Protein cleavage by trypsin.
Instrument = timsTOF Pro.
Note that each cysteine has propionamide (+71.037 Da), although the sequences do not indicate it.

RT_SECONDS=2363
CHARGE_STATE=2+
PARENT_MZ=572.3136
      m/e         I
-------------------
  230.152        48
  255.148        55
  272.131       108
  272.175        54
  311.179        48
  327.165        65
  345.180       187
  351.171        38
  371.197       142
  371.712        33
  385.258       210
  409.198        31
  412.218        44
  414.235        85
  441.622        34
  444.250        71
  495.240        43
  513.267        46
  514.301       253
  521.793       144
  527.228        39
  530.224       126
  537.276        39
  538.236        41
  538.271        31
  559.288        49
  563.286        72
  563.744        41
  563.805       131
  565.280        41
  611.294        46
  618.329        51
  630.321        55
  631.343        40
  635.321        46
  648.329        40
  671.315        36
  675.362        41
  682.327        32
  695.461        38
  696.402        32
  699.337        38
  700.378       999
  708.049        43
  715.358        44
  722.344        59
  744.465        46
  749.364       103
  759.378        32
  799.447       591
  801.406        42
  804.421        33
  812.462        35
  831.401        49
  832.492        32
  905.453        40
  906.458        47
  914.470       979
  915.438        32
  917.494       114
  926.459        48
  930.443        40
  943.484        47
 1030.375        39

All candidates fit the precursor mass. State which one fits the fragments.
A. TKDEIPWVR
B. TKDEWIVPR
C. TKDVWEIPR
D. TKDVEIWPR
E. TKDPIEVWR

Answer: C (TKDVWEIPR).

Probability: 99%
Identified fragments: y2 at 272.175 | y3 at 385.258 | y4 at 514.301 | y5 at 700.378 | y6 at 799.447 | y7 at 914.470 | y8^2 at 521.793 | b2 at 230.152 | b3 at 345.180 | b4 at 444.250 | b5 at 630.321 | b6 at 759.378 | y2-17 at 255.148 | y8-17^2 at 513.267 | b3-18 at 327.165 | precursor-17^2 at 563.805 | internal DVWE at 530.224